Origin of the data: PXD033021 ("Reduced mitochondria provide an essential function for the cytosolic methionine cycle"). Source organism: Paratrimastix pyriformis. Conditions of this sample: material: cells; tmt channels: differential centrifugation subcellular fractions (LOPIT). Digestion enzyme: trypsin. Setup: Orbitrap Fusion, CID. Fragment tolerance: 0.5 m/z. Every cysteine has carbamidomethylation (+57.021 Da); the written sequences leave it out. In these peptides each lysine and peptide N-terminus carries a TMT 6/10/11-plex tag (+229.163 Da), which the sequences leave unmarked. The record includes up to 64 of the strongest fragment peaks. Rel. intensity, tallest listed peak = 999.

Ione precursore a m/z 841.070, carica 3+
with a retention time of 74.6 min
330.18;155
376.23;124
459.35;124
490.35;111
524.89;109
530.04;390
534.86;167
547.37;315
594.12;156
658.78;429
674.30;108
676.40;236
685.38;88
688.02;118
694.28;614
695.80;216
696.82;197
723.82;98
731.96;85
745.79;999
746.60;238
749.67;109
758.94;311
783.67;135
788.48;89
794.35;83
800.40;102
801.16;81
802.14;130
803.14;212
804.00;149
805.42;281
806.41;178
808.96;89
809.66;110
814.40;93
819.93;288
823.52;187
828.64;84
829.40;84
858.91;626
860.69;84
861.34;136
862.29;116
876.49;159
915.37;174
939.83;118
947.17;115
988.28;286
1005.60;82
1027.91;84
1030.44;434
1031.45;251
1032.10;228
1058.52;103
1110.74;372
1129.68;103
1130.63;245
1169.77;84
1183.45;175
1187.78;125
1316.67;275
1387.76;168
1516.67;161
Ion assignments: 376.23 y(1) +K | 490.35 y(2) +N | 547.37 y(3) +G | 676.40 y(4) +E | 805.42 y(5) +E | 876.49 y(6) +A | 1005.60 y(7) +E | 1032.10 y(17)(2+) | 459.35 b(2) +QT | 1058.52 b(8) | 530.04 b(8)(2+) | 1316.67 b(10) +EE | 658.78 b(10)(2+) | 1387.76 b(11) +A | 694.28 b(11)(2+) | 1516.67 b(12) +E | 758.94 b(12)(2+) | 858.91 b(14)(2+) +EA | 685.38 b(11)-H2O(2+) | 814.40 b(13)-H2O(2+) | 823.52 b(13)(2+) or y(13)-H2O(2+) | 806.41 y(5) isotope
Proposed sequence: QTAQAEEAEEAEEAEEGNK [confident, 99%]
Chemical formula: C97[13C]8H167N25[15N]2O44
Matched intensity: 42%
Cleavages seen: 11 of 18
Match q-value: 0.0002
Measured neutral mass: 2520.188 Da
Residues the ladder does not order: Q1-T2, A3-A8